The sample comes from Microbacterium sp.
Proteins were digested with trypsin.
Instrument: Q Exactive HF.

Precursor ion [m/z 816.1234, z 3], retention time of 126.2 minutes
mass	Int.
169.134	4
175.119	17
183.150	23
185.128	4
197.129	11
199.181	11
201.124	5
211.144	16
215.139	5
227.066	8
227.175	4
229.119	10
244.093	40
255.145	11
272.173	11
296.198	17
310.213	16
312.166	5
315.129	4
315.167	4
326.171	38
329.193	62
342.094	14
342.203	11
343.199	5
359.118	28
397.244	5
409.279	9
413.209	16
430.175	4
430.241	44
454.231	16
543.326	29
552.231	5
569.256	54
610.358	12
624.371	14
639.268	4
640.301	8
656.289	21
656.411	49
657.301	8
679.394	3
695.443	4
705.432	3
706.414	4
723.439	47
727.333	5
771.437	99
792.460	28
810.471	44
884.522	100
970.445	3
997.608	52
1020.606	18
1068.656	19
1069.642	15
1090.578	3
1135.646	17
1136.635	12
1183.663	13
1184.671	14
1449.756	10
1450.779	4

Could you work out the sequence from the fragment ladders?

The precursor, m/z 816.1234 with charge state 3+, has neutral mass 2445.348 Da.

y-ion ladder, read starting at the C-terminus, from H2O plus a proton (19.018):
y1 175.119: +156.101 = R
y2 272.173: +97.054 = P
y3 329.193: +57.020 = G
y4 430.241: +101.048 = T
y5 543.326: +113.085 = L/I
y6 656.411: +113.085 = L/I
y7 771.437: +115.026 = D
y8 884.522: +113.085 = L/I
y9 997.608: +113.086 = L/I
y11 1183.663: +186.055 = a gap, perhaps A + D, or E + G
From the final y ion to the full peptide (MH+): 1262.69 = a gap that this step does not resolve

Reading the b ions from the N-terminus, with a proton (1.007) as the start:
b2 211.144: +210.137 = a gap, perhaps L/I + P
b3 310.213: +99.069 = V
b4 409.279: +99.066 = V
b6 624.371: +215.092 = a gap, perhaps N + T, or Q + S
b7 723.439: +99.068 = V
b8 810.471: +87.032 = S
b10 1020.606: +210.135 = a gap, perhaps L/I + P
b11 1135.646: +115.040 = D
b(n) 1449.756: +314.110 = a gap that this step does not resolve

From b 1135.646, y 1183.663 and the neutral mass: 128.05 = Q

So far the sequence reads {210.137}VV{215.092}VS{210.135}DQ{186.055}LLDLLTGPR, with masses in place of the unread parts. Read L as L or I.

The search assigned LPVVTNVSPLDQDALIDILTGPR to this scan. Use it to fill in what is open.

- LP: calculated 210.137, observed 210.137
- TN: calculated 215.091, observed 215.092
- PL: calculated 210.137, observed 210.135
- DA: calculated 186.064, observed 186.055
The whole peptide comes to 2445.348 Da, against 2445.348 measured.

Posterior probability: 0.99
Fragment annotation:
169.13,int(PV-28)
175.12,y1
183.15,a2
185.13,int(AL)
197.13,int(PV)
199.18,int(LI-28)
201.12,int(VT)
211.14,b2
215.14,int(LT)
227.18,int(LI)
229.12,int(LD)
244.09,int(DQ)
255.15,y2-17
272.17,y2
296.20,int(PVV)
310.21,b3
312.17,y3-17
315.13,int(QDA)
315.17,int(VTN)
326.17,int(PLD)
329.19,y3
342.20,int(LID)
359.12,int(DQD)
397.24,int(PVVT)
409.28,b4
430.24,y4
454.23,int(PLDQ)
543.33,y5
569.26,int(PLDQD)
610.36,int(PVVTNV)
624.37,b6
656.41,y6
695.44,a7
705.43,b7-18
706.41,b7-17
723.44,b7
771.44,y7
792.46,b8-18
810.47,b8
884.52,y8
997.61,y9
1020.61,b10
1135.65,b11
1183.66,y11
1184.67,y11 isotope
1449.76,b14